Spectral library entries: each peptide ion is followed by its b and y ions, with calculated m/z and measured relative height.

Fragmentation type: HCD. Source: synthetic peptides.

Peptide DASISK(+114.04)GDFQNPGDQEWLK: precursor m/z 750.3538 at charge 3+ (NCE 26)
147.1128	11	y1
187.0713	25	b2
260.1969	5	y2
274.1034	23	b3
352.1923	2	y5^2
387.1874	8	b4
446.2762	7	y3
474.2195	4	b5
486.7429	62	y8^2
518.2407	2	b9^2
543.7643	8	y9^2
575.3188	4	y4
582.2700	3	b10^2
607.7936	3	y10^2
639.2914	5	b11^2
703.3774	9	y5
716.3574	6	b6
818.4043	7	y6
875.4258	19	y7
888.4058	14	b8
931.9370	43	y15^2
972.4785	100	y8
988.4791	11	y16^2
995.4323	4	b17^2
1031.9951	13	y17^2
1035.4741	4	b9
1086.5215	24	y9
1163.5327	6	b10
1277.5757	6	b11
1533.6969	4	y13

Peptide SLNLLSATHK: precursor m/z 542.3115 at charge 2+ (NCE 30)
147.1128	12	y1
201.1234	46	b2
284.1717	15	y2
315.1663	56	b3
385.2194	14	y3
428.2504	23	b4
442.2534	32	y8^2
456.2565	12	y4
498.7955	8	y9^2
541.3344	4	b5
543.2885	81	y5
628.3665	2	b6
656.3726	100	y6
769.4567	41	y7
883.4996	83	y8
937.5101	4	b9

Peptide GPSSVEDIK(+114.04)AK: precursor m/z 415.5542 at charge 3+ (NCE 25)
147.1128	14	y1
155.0815	21	b2
218.1499	35	y2
230.6475	9	y3^2
242.1135	11	b3
287.1896	11	y4^2
329.1456	7	b4
428.2140	18	b5
458.7585	8	y7^2
460.2878	100	y3
545.7906	8	y9^2
573.3719	29	y4
672.2835	36	b7
688.3988	52	y5
817.4414	34	y6
916.5098	5	y7

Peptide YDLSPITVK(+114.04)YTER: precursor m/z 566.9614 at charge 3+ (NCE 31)
175.1190	12	y1
279.0975	43	b2
304.1616	5	y2
392.1816	7	b3
405.2092	15	y3
405.7089	15	y5^2
455.2431	11	y6^2
479.2137	8	b4
505.7669	12	y7^2
562.3090	4	y8^2
568.2725	53	y4
576.2664	6	b5
610.8353	100	y9^2
654.3513	31	y10^2
689.3505	4	b6
710.8934	5	y11^2
768.4069	4	y12^2
790.3981	2	b7
810.4105	56	y5
909.4789	27	y6
1010.5266	61	y7
1123.6106	9	y8
1220.6633	13	y9
1307.6954	2	y10

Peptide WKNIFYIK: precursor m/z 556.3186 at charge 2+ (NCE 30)
147.1128	66	y1
260.1969	33	y2
423.2602	24	y3
429.2245	15	b3
542.3085	14	b4
570.3286	33	y4
683.4127	100	y5
689.3770	10	b5
852.4403	36	b6
925.5505	41	y7
965.5244	22	b7

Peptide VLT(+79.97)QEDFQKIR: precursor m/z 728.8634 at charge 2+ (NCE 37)
175.1190	24	y1
213.1598	2	b2
288.2030	11	y2
416.2980	13	y3
532.2802	9	y8^2
544.3566	9	y4
691.4250	50	y5
806.4519	48	y6
935.4945	70	y7
1063.5531	100	y8

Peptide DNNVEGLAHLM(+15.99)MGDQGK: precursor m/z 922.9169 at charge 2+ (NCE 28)
147.1128	14	y1
204.1343	41	y2
230.0771	70	b2
332.1928	64	y3
344.1201	100	b3
443.1885	56	b4
447.2198	7	y4
504.2412	39	y5
572.2311	14	b5
629.2526	16	b6
635.2817	40	y6
637.3050	36	y12^2
701.8263	39	y13^2
742.3366	20	b7
751.3605	29	y14^2
782.3171	39	y7
808.3820	39	y15^2
813.3737	21	b8
865.4034	67	y16^2
895.4012	59	y8
950.4326	47	b9
1032.4601	91	y9
1063.5167	33	b10
1103.4972	79	y10
1210.5521	30	b11
1216.5813	13	y11
1273.6028	64	y12
1341.5925	17	b12
1402.6454	66	y13
1501.7137	6	y14
1513.6410	39	b14
1641.6996	6	b15

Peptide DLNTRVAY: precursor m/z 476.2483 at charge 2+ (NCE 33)
182.0812	46	y1
229.1183	14	b2
253.1183	7	y2
300.6586	2	b5^2
343.1612	1	b3
508.2878	7	y4
600.3100	18	b5
609.3355	26	y5
699.3784	9	b6
723.3784	100	y6
770.4155	13	b7

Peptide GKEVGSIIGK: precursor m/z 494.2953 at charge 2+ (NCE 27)
147.1128	13	y1
186.1237	56	b2
204.1343	26	y2
315.1663	23	b3
317.2183	11	y3
414.2347	13	b4
430.3024	3	y4
465.7846	10	y9^2
471.2562	2	b5
517.3344	5	y5
558.2882	2	b6
574.3559	47	y6
671.3723	7	b7
673.4243	51	y7
784.4564	22	b8
802.4669	100	y8
841.4778	5	b9

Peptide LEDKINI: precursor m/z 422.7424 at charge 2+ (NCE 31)
132.1019	100	y1
243.1339	31	b2
246.1448	20	y2
359.2289	14	y3
486.2558	69	b4
487.3239	12	y4
599.3399	23	b5
602.3508	58	y5
713.3828	33	b6
731.3934	68	y6

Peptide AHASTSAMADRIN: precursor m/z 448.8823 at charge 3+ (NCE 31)
133.0608	18	y1
209.1033	21	b2
246.1448	2	y2
280.1404	14	b3
294.6586	3	y5^2
360.1789	3	y6^2
367.1725	5	b4
402.2459	12	y3
468.2201	2	b5
517.2729	44	y4
550.2511	4	b11^2
555.2521	14	b6
588.3100	100	y5
626.2892	38	b7
719.3505	34	y6
757.3298	5	b8
790.3876	2	y7

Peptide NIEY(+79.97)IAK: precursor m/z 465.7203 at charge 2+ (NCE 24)
147.1128	5	y1
218.1499	4	y2
228.1343	19	b2
331.2340	3	y3
357.1768	2	b3
408.6988	13	y6^2
574.2637	19	y4
600.2065	1	b4
703.3062	100	y5
713.2906	1	b5
816.3903	5	y6

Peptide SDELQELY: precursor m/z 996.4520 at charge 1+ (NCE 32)
182.0812	10	y1
203.0663	43	b2
295.1652	5	y2
332.1089	100	b3
445.1929	37	b4
552.2664	1	y4
573.2515	11	b5
702.2941	18	b6

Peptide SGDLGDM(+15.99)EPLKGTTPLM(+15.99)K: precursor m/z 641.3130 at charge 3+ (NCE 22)
145.0608	5	b2
260.0877	31	b3
373.1718	13	b4
430.1932	3	b5
446.2520	1	y8^2
504.2850	1	y4
545.2202	1	b6
551.3204	3	y10^2
615.8417	1	y11^2
689.3594	6	y12^2
746.8729	14	y13^2
763.4019	2	y7
775.3837	100	y14^2
831.9257	22	y15^2
889.4391	12	y16^2
917.9499	3	y17^2
1031.4351	1	b10